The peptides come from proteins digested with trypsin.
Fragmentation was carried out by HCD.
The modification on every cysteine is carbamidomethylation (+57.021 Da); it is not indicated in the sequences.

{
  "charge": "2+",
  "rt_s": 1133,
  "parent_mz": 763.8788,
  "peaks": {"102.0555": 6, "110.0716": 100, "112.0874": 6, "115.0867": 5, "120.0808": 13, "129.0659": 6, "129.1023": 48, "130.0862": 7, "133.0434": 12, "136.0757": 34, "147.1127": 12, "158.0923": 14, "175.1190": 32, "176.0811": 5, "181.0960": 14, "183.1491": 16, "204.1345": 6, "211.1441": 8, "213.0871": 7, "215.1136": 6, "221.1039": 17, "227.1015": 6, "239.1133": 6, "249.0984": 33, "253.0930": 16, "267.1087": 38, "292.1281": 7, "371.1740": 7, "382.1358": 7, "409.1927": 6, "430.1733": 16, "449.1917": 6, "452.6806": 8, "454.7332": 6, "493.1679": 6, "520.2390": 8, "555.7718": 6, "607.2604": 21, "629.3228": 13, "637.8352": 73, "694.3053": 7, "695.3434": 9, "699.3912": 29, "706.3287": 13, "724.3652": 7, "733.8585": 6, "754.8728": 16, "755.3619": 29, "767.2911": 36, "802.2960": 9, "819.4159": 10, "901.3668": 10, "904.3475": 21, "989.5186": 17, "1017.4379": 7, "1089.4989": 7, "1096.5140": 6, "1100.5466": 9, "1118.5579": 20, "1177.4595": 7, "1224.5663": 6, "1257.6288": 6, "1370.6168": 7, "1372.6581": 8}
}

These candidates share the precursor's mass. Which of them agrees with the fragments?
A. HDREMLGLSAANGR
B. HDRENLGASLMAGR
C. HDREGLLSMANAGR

HDREGLLSMANAGR, choice C. Count the b and y ions that match: 8 for A, 8 for B and 11 for C.

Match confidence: high
Assigned peaks:
  102.0555 imm E
  110.0716 imm H
  112.0874 imm R-NH3
  129.0659 internal AG
  158.0923 y1-NH3+
  175.1190 y1+
  215.1136 y2-NH3+
  253.0930 b2+
  409.1927 b3+
  454.7332 b8++
  555.7718 b10++
  629.3228 y12-NH3++
  637.8352 y12++
  695.3434 y13++
  706.3287 y7+
  754.8728 precursor-H2O++
  755.3619 precursor-NH3++
  819.4159 y8+
  989.5186 y10+
  1100.5466 y11-H2O+
  1118.5579 y11+
  1257.6288 y12-NH3+
  1372.6581 y13-NH3+